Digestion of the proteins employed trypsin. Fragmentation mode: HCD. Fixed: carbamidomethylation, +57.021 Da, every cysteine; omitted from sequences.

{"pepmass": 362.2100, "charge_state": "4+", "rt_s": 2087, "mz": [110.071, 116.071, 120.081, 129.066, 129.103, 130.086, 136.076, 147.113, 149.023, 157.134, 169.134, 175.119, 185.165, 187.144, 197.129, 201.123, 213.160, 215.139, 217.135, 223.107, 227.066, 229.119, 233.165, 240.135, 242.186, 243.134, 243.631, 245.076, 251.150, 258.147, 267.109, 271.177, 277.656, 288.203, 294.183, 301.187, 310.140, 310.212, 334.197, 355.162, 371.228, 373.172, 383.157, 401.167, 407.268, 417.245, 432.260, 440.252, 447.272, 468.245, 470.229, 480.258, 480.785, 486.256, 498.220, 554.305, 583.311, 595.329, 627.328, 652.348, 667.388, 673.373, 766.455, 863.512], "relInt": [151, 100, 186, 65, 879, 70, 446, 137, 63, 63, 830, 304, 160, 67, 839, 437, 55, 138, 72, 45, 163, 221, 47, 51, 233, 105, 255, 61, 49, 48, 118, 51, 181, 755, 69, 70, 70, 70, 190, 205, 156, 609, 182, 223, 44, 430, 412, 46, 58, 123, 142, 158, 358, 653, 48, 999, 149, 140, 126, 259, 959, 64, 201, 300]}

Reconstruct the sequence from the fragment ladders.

Precursor neutral mass is 1444.811 Da (m/z 362.2100, charge state 4+).

The y ladder begins at 19.018 (water plus a proton) and is read from the C-terminus:
y1 175.119: +156.101 = R
y2 288.203: +113.084 = L/I
y3 417.245: +129.042 = E
y4 554.305: +137.060 = H
y5 667.388: +113.083 = L/I
y6 766.455: +99.067 = V
y7 863.512: +97.057 = P
Remainder from the last y ion to MH+: 582.31 = a gap, not read here

b series, reading in from the N-terminus, initial value a proton (1.007):
b2 242.186: +241.179 = perhaps K + L/I (order unknown)
b3 371.228: +129.042 = a gap consistent with E
b4 486.256: +115.028 = D
b5 583.311: +97.055 = P

Reading, N- to C-terminus: [241.179 Da][129.042 Da]DPPVLHELR (unresolved stretches are given as masses). Each L may be isoleucine.

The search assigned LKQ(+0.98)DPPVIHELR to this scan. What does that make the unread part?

Gap 241.179 -> LK (241.179)
Gap 129.042 -> Q(+0.98) (129.043)
Total: 1444.804 Da calculated, 1444.811 Da from the precursor.

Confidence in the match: secure, 99%
Matched peaks: 175.12 (y1) | 288.20 (y2) | 417.25 (y3) | 554.31 (y4) | 277.66 (y4^2) | 667.39 (y5) | 334.20 (y5^2) | 766.46 (y6) | 863.51 (y7) | 432.26 (y7^2) | 480.79 (y8^2) | 242.19 (b2) | 371.23 (b3) | 486.26 (b4) | 243.63 (b4^2) | 583.31 (b5) | 271.18 (y2-NH3) | 468.25 (b4-H2O) | 169.13 (internal PV-CO) | 185.17 (internal VI-CO) | 197.13 (internal PV) | 213.16 (internal VI) | 215.14 (internal EL-CO) | 243.13 (internal EL) | 245.08 (internal Q(+0.98)D) | 251.15 (internal IH) | 258.15 (internal KQ(+0.98)) | 267.11 (internal HE) | 294.18 (internal PPV) | 310.14 (internal DPP) | 310.21 (internal PVI) | 373.17 (internal KQ(+0.98)D) | 407.27 (internal PPVI) | 447.27 (internal PVIH) | 110.07 (immonium H)